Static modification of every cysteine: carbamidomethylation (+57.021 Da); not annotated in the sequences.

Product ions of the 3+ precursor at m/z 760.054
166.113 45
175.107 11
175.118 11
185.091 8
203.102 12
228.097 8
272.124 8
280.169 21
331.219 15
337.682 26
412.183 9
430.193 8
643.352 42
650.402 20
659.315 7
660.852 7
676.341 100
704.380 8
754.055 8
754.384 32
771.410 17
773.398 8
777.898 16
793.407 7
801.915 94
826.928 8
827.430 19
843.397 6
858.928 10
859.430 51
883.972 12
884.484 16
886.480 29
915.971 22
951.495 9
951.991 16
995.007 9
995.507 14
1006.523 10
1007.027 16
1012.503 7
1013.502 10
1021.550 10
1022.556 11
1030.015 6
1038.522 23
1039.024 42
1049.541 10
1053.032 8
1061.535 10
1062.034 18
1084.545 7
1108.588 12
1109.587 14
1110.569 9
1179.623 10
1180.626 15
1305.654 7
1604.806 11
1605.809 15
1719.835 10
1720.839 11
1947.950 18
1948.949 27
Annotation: b6 676.341, y14++ 801.915, y15++ 859.430, y2++ 166.113, prec-NH3+++ 754.384, b8 886.480, b18 isotope 1948.949, y5++ 337.682, y4++ 280.169, y19++ isotope 1062.034, b18 1947.950, y2 331.219, b15 isotope 1605.809, b16 isotope 1720.839, y1 175.118, b15 1604.806, a9 isotope 1022.556, y9-NH3 1013.502, y19++ 1061.535, a9 1021.550, b16 1719.835, b9 1049.541, b7 773.398, y19-NH3++ 1053.032, prec-H2O+++ 754.055, y9-H2O 1012.503, b12 1305.654, b6-NH3 659.315, y14-NH3++ 793.407, y10-NH3 1084.545, y7-NH3 843.397
Top candidate: RVSFADPIYQAGLADDIDRR (0.99)
Mods: none | Molecular formula: C99H156N30O32 | Monoisotopic mass: 2277.1502 Da | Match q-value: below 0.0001 | From protein: Telomere-associated protein RIF1 (RIF1, Q5UIP0) | Location: 2203-2222 | Order not fixed by the main ion series: V2-A5, Q10-G12, L13-D15, I17-D18

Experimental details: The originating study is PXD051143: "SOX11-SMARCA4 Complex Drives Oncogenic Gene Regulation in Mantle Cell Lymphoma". The sample analysed here came from Homo sapiens. Sample details: strain: JVM2; material: nuclear protein extract; genotype: BioID2-SOX11 fusion; treatment: doxycycline 0.1 ug/mL and biotin 50 uM; time: 24 h; extract: streptavidin pull-down of biotinylated proteins. Enzymatic digestion was performed using trypsin. Mass spectrometer Orbitrap Fusion Lumos, fragmentation HCD.